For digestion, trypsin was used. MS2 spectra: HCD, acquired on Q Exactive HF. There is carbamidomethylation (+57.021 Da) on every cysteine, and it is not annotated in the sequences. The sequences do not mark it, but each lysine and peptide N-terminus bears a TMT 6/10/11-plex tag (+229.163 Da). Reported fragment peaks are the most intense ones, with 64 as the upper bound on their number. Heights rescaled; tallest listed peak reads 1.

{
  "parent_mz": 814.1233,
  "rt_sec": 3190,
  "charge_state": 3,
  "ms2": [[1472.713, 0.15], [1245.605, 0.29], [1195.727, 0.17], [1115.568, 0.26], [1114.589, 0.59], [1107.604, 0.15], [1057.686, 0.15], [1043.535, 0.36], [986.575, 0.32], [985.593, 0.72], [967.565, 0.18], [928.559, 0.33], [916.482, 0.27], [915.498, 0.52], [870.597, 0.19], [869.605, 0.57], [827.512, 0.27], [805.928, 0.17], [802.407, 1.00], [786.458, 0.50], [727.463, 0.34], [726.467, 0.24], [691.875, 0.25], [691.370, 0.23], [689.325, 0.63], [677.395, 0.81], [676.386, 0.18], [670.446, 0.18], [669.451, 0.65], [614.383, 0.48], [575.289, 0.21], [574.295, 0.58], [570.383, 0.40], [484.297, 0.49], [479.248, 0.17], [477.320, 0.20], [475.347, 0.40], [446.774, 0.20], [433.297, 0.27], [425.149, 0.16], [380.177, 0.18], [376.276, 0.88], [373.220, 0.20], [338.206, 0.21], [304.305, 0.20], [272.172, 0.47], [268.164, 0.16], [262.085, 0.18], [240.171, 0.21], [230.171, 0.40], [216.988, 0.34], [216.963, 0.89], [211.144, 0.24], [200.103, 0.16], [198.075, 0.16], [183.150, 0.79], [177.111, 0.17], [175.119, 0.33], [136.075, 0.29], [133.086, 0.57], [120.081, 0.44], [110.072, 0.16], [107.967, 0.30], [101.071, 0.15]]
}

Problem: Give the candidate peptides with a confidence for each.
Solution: NILVGTTGPIMAQLLDSNTPR (very strong, 99%)

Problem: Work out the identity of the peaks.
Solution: 802.407 y7 | 985.593 b8 | 669.451 b4 | 689.325 y6 | 1114.589 y10 | 574.295 y5 | 915.498 y8 | 272.172 y2 | 230.171 whole tag | 570.383 b3 | 1043.535 y9 | 175.119 y1 | 928.559 b7 | 1245.605 y11 | 827.512 b6 | 726.467 b5 | 373.220 y3 | 967.565 b8-H2O | 1195.727 b10 | 268.164 GPI internal | 101.071 Imm-Q

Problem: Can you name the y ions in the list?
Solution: y1, y2, y3, y5, y6, y7, y8, y9, y10 and y11.

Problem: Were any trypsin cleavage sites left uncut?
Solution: The peptide contains none.